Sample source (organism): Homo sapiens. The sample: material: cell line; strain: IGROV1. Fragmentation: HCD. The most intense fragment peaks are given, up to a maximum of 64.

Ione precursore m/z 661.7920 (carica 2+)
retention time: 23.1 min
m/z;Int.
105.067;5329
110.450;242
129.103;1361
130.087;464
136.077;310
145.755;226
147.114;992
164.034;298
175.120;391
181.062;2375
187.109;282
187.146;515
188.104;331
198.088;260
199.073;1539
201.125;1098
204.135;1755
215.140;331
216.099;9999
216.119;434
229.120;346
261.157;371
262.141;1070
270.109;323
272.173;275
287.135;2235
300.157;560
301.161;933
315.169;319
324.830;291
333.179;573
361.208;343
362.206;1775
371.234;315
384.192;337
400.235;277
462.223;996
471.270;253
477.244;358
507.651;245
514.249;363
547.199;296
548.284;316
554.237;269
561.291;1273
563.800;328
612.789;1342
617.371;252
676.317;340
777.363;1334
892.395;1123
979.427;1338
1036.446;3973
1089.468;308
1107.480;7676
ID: SQAGSDTDVEEGK
Confidence: near certain, 99%
Precursor error: +4.6 ppm
Intensity explained: 66%
Bond coverage: 11 of 12
Protein match: Mediator of DNA damage checkpoint protein 1 (MDC1, Q14676)
Location: 372-384
Peak labels:
129.10: y1-H2O
130.09: y1-NH3
147.11: y1
187.11: y2-NH3
188.10: a2
198.09: b2-H2O
199.07: b2-NH3
201.13: VE-CO internal
204.14: y2
216.10: b2
229.12: VE internal
270.11: b3-NH3
287.14: b3
315.17: y3-H2O
333.18: y3
462.22: y4
554.24: y11++
561.29: y5
676.32: y6
777.36: y7
892.40: y8
979.43: y9
1036.45: y10
1089.47: y11-H2O
1107.48: y11